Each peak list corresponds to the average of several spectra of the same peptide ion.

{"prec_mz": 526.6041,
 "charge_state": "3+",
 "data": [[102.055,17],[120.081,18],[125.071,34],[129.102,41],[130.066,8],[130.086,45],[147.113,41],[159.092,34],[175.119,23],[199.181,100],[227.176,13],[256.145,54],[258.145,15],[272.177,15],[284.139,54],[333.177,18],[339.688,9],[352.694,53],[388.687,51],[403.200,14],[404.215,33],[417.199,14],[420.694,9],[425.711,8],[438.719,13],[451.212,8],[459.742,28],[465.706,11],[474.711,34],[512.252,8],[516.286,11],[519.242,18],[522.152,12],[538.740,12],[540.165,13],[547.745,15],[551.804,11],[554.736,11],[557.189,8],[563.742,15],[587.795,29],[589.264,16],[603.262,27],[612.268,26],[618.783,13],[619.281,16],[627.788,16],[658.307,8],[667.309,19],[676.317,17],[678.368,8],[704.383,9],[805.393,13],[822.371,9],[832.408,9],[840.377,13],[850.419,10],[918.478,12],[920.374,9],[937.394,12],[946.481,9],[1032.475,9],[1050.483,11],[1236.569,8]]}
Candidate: LLPWIDGLLDAGEK + a potassium ion in place of a proton (+37.956 Da) (site open) (prob. 99%)
From protein: Fructose-bisphosphate aldolase class 2 (fbaA, P0AB71)
Ion assignments: 102.055 (E immonium), 129.102 (y1-H2O), 130.086 (y1-NH3), 147.113 (y1), 159.092 (W immonium), 199.181 (a2), 227.176 (b2), 258.145 (y2-H2O), 333.177 (y3), 404.215 (y4), 451.212 (y12 3+), 519.242 (y5), 618.783 (y11-H2O 2+), 619.281 (y11-NH3 2+), 627.788 (y11 2+), 667.309 (y12-H2O 2+), 676.317 (y12 2+), 918.478 (a8), 946.481 (b8), 1050.483 (y10-H2O), 1236.569 (y11-H2O)

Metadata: The sample is from Escherichia coli. The technique used to fragment the peptides was HCD.